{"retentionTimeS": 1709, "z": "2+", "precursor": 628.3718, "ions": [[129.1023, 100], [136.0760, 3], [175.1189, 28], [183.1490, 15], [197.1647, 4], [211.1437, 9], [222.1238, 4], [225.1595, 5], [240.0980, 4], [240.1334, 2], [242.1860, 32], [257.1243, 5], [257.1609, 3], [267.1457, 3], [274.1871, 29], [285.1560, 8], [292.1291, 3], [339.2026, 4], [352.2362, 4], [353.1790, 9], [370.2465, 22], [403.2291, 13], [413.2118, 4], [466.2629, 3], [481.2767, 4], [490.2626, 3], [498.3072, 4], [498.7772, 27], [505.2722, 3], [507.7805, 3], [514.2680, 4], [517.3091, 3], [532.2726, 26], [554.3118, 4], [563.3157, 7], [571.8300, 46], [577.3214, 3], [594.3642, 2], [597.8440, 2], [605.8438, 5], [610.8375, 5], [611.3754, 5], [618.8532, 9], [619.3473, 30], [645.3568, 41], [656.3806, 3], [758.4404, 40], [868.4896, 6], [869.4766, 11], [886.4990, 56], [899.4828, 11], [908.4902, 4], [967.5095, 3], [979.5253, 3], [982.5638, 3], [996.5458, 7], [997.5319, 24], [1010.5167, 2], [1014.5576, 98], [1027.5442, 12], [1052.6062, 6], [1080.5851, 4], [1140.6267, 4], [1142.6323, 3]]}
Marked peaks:
y1: 175.1189
y2: 274.1871
y3: 403.2291
y4: 532.2726
y5: 645.3568
y6: 758.4404
y7: 886.4990
y8: 1014.5576
y8++: 507.7805
y9++: 571.8300
b2: 242.1860
b3: 370.2465
b4: 498.3072
b8: 982.5638
y2-NH3: 257.1609
y7-H2O: 868.4896
y7-NH3: 869.4766
y8-H2O: 996.5458
y8-NH3: 997.5319
y8-H2O++: 498.7772
y9-NH3++: 563.3157
b2-NH3: 225.1595
b3-H2O: 352.2362
b4-NH3: 481.2767
b5-NH3: 594.3642
int QQ: 257.1243
ID: LKQQLLEEVR
Match confidence: 99%
PTMs: none
Molecular formula: C55H98N16O17
Monoisotopic mass: 1254.7296 Da
Matched intensity: 64%
Order not fixed by the main ion series: none

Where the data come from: Experimental condition: run type: standard. The technique used to fragment the peptides was HCD. Source: synthetic peptides.